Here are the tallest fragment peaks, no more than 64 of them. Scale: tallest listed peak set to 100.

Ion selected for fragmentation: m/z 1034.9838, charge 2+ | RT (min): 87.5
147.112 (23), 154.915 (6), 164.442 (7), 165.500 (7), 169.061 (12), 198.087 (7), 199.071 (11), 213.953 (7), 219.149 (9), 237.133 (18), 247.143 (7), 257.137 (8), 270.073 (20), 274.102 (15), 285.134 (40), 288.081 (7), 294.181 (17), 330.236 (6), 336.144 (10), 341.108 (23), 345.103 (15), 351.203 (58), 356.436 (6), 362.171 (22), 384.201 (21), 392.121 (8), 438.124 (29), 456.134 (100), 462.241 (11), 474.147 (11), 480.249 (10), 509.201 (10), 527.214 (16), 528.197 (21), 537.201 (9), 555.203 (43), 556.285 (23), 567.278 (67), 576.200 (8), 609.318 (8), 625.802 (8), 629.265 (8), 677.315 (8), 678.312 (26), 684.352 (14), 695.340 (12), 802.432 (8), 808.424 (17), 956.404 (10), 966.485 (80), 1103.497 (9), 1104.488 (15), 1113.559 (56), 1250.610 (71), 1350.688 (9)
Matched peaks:
  147.11 y1
  294.18 y2
  351.20 y3
  480.25 y4
  567.28 y5
  695.34 y6
  808.42 y7
  966.49 y9
  1113.56 y10
  1250.61 y11
  625.80 y11 2+
  474.15 b5
  956.40 b9
  1103.50 b10
  462.24 y4-H2O
  677.32 y6-H2O
  678.31 y6-NH3
  169.06 b2-H2O
  341.11 b4-H2O
  456.13 b5-H2O
  555.20 b6-H2O
  219.15 internal-VF-CO
  237.13 internal-VH
  247.14 internal-VF
  257.14 internal-HF-CO
  274.10 internal-SEG
  285.13 internal-HF
  288.08 internal-GDD
  345.10 internal-GGDD
  362.17 internal-DVF
  384.20 internal-FVH
Best candidate: EGGDDVFVHFSAIQSEGFK
Reliability: 0.99
Mods: none | Formula: C93H133N23O31 | Theoretical neutral mass: 2067.9538 Da | Protein match: Cold-shock protein (C3744_02690, A0A125PLS8) | Location: 21-39 | Order not shown by the fragments: E1-D5, V6-V8, S11-A12

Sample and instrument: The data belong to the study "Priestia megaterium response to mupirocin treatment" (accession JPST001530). The sample is from Priestia megaterium NBRC 15308 = ATCC 14581. Proteomic analysis of Priestia megaterium cells on a Q Exactive mass spectrometer. The sample: strain: NBRC 15308 (ATCC 14581). The proteins had been digested by trypsin. Recorded on Q Exactive.